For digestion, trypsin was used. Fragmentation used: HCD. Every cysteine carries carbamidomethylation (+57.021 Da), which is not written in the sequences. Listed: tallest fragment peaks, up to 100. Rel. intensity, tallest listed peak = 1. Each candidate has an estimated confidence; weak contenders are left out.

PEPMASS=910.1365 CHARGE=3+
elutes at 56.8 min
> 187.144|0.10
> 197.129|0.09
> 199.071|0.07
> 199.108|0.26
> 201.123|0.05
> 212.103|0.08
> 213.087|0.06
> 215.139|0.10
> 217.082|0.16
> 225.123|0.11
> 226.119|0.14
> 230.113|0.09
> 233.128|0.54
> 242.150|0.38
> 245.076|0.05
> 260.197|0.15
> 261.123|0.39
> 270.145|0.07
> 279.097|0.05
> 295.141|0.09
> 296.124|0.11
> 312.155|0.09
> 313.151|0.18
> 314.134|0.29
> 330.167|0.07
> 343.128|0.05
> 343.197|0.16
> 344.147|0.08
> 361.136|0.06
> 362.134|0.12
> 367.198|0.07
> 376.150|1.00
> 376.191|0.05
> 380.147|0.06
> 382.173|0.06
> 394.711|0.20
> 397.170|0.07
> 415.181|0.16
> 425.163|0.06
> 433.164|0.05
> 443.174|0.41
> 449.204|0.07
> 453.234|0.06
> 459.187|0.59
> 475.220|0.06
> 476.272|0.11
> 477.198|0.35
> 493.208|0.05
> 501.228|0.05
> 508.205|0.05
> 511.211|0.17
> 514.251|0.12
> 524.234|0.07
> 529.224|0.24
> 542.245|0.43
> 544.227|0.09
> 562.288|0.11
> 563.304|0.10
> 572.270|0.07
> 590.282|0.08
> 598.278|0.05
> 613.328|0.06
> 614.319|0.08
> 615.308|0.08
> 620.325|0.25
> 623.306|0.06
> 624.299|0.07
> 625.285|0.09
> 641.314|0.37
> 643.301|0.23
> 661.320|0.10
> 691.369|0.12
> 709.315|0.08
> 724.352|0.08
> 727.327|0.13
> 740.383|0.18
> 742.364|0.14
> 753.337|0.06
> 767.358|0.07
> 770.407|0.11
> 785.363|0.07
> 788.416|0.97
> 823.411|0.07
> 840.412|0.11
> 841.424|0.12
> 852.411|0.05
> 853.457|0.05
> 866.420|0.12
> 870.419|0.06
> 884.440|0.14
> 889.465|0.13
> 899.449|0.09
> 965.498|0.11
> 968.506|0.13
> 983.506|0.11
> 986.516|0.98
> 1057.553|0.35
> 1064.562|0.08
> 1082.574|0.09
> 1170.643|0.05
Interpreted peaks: 225.123 -> b(2)-NH3; 226.119 -> int PAG; 242.150 -> b(2); 260.197 -> y(2); 270.145 -> int APT; 296.124 -> int PTD-H2O; 312.155 -> int DTL-H2O; 313.151 -> int PAGS; 314.134 -> int PTD; 330.167 -> int DTL; 343.197 -> b(3); 344.147 -> int DEV; 361.136 -> int GSSE; 362.134 -> int YDT-H2O; 367.198 -> int APTP; 376.150 -> int PYD; 380.147 -> int YDT; 394.711 -> y(8)++; 415.181 -> int TPTD; 443.174 -> int PTDE; 475.220 -> int VPYD; 476.272 -> y(4); 477.198 -> int PYDT; 529.224 -> int PAGSSE; 542.245 -> int PTDEV; 563.304 -> y(5); 590.282 -> int PYDTL; 620.325 -> y(6); 641.314 -> int PTDEVV; 661.320 -> int PYDTLA; 691.369 -> y(7); 767.358 -> b(7)-H2O; 770.407 -> y(8)-H2O; 785.363 -> b(7); 788.416 -> y(8); 866.420 -> b(8)-H2O; 884.440 -> b(8); 889.465 -> y(9); 965.498 -> b(9)-H2O; 968.506 -> y(10)-H2O; 983.506 -> b(9); 986.516 -> y(10); 1057.553 -> y(11); 1064.562 -> b(10)-H2O; 1082.574 -> b(10); 1170.643 -> y(12)
Rank 1: IQTPTDEVVVPYDTLAPTPAGSSEIK
Confidence in the match: 0.99
Monoisotopic mass: 2727.3855 Da
Matched intensity: 62%
Cleavages seen: 16 of 25
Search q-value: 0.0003
Observed mass: 2727.388 Da
Residues whose order the peaks leave open: I1-Q2, P4-E7, P11-T14, S23-E24, I25-K26